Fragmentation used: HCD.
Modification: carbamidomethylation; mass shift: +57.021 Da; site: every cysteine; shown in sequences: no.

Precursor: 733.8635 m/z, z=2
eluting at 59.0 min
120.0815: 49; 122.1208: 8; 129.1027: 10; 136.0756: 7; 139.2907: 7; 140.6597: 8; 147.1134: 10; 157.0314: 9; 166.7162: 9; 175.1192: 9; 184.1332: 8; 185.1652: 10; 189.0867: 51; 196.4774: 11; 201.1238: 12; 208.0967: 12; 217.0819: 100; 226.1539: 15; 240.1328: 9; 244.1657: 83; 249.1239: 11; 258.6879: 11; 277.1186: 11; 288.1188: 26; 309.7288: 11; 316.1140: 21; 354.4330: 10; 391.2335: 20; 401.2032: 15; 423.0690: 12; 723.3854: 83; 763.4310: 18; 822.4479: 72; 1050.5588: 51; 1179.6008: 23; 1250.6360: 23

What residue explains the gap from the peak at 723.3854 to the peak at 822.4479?
The difference is 99.0625, which corresponds to valine (V), residue mass 99.0684.

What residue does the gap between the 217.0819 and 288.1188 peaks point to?
gap=71.0369; residue=alanine (A); residue mass=71.0371

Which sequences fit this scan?
SEAEDLVANFFPK
Posterior probability: 99%
Lower-ranked matches: nothing close

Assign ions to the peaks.
217.08 = b2; 723.39 = y6; 244.17 = y2; 822.45 = y7; 189.09 = a2; 1050.56 = y9; 120.08 = F immonium; 288.12 = b3; 1179.60 = y10; 1250.64 = y11; 316.11 = int AED; 391.23 = y3; 226.15 = y2-H2O; 147.11 = y1; 129.10 = y1-H2O